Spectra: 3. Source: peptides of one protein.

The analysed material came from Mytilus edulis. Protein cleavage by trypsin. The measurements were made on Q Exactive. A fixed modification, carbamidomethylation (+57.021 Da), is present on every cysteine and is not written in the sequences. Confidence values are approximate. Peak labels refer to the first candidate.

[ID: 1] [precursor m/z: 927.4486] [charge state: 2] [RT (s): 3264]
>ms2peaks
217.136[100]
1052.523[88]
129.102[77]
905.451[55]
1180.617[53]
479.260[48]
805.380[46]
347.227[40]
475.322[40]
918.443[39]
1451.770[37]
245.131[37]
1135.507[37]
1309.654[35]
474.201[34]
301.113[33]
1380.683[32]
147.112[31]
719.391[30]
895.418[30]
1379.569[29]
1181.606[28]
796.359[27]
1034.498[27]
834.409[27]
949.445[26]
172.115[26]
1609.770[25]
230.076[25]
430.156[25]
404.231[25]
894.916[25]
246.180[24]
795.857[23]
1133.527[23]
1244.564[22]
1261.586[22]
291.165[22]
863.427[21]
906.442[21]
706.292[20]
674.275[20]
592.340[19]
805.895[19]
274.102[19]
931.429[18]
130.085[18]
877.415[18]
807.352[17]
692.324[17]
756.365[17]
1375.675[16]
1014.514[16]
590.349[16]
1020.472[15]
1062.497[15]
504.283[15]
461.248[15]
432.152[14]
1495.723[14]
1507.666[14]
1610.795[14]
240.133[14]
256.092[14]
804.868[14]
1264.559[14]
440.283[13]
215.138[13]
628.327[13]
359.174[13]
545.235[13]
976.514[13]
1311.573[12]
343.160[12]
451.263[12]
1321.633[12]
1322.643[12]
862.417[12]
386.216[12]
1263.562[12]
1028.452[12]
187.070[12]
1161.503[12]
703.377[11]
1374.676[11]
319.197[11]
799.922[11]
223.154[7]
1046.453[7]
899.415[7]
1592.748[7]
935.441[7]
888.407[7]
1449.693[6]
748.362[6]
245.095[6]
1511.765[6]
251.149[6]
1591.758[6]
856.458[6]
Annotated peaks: 147.112 -> y1 | 246.180 -> y2 | 347.227 -> y3 | 475.322 -> y4 | 590.349 -> y5 | 719.391 -> y6 | 834.409 -> y7 | 905.451 -> y8 | 1052.523 -> y9 | 1180.617 -> y10 | 1309.654 -> y11 | 1380.683 -> y12 | 1495.723 -> y13 | 748.362 -> y13^2+ | 1609.770 -> y14 | 805.380 -> y14^2+ | 245.131 -> b2 | 359.174 -> b3 | 474.201 -> b4 | 545.235 -> b5 | 674.275 -> b6 | 949.445 -> b8 | 1020.472 -> b9 | 1135.507 -> b10 | 1264.559 -> b11 | 1379.569 -> b12 | 1507.666 -> b13 | 804.868 -> b14^2+ | 129.102 -> y1-18 | 130.085 -> y1-17 | 1034.498 -> y9-18 | 1591.758 -> y14-18 | 1592.748 -> y14-17 | 931.429 -> b8-18 | 795.857 -> b14-18^2+ | 796.359 -> b14-17^2+ | 217.136 -> a2 | 918.443 -> prec-18^2+ | 187.070 -> DA internal | 230.076 -> ND internal | 301.113 -> NDA internal | 343.160 -> IND internal | 430.156 -> NDAE internal
Assignment: MINDAEKFADEDKTVK
Confidence: firm
Alternatives: none in contention

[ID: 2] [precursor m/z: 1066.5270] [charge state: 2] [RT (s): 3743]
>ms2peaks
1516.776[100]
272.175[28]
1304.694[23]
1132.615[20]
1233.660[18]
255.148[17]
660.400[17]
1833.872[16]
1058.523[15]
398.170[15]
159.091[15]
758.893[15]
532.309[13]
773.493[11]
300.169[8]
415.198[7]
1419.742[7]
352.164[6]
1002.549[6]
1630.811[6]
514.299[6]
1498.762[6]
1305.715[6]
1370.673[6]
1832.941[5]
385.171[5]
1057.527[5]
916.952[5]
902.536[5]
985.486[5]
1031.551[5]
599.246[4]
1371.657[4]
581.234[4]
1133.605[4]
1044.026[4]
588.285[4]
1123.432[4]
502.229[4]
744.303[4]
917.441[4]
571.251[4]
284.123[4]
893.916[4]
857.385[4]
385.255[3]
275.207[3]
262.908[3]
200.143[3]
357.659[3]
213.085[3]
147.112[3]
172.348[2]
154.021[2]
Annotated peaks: 147.112 -> y1 | 275.207 -> y2 | 532.309 -> y4 | 660.400 -> y5 | 773.493 -> y6 | 902.536 -> y7 | 1132.615 -> y9 | 1233.660 -> y10 | 1304.694 -> y11 | 1419.742 -> y12 | 1516.776 -> y13 | 758.893 -> y13^2+ | 1630.811 -> y14 | 916.952 -> y16^2+ | 300.169 -> b2 | 415.198 -> b3 | 502.229 -> b4 | 385.255 -> y3-18 | 514.299 -> y4-18 | 1498.762 -> y13-18 | 599.246 -> b5-17 | 272.175 -> a2 | 1057.527 -> prec-18^2+ | 213.085 -> PD internal | 284.123 -> PDA internal | 385.171 -> PDAT internal | 159.091 -> W immonium
Assignment: WLDSNPDATTEELKEQKK
Confidence: firm
Alternatives: none in contention

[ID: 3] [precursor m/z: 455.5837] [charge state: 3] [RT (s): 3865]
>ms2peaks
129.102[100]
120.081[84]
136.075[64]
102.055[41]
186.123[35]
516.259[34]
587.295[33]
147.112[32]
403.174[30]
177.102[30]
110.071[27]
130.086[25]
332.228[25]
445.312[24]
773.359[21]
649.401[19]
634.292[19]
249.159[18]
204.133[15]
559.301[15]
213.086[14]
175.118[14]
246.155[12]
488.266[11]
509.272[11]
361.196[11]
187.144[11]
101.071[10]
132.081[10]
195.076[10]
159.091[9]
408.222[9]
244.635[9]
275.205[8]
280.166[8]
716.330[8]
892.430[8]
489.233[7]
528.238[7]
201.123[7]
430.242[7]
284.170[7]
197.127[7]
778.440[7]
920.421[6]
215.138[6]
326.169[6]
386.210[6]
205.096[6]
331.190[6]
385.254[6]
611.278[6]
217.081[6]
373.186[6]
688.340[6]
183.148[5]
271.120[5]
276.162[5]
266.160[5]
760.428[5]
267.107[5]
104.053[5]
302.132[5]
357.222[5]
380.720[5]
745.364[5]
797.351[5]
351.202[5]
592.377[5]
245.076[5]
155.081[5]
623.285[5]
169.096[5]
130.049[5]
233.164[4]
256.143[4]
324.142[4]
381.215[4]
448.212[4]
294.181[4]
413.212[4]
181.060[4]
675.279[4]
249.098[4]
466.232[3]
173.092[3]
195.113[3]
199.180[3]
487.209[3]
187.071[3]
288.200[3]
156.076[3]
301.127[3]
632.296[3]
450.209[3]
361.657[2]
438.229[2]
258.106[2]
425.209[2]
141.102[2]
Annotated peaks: 147.112 -> y1 | 275.205 -> y2 | 332.228 -> y3 | 445.312 -> y4 | 592.377 -> y5 | 649.401 -> y6 | 778.440 -> y7 | 403.174 -> b3 | 516.259 -> b4 | 587.295 -> b5 | 716.330 -> b6 | 773.359 -> b7 | 920.421 -> b8 | 129.102 -> y1-18 | 130.086 -> y1-17 | 760.428 -> y7-18 | 380.720 -> y7-18^2+ | 381.215 -> y7-17^2+ | 271.120 -> b2-17 | 488.266 -> a4 | 559.301 -> a5 | 688.340 -> a6 | 745.364 -> a7 | 892.430 -> a8 | 258.106 -> AEG internal | 102.055 -> E immonium | 104.053 -> M immonium | 120.081 -> F immonium
Assignment: MRDIAEGFLGKK
Confidence: firm
Alternatives: none in contention

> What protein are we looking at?
HSPA5 (MEDL_40066, A0A8S3T5E1).

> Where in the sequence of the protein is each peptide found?
MRDIAEGFLGKK (170-181), MINDAEKFADEDKTVK (558-573), WLDSNPDATTEELKEQKK (621-638).

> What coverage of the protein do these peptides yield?
The peptides cover 46 of the 679 residues, i.e. 7%.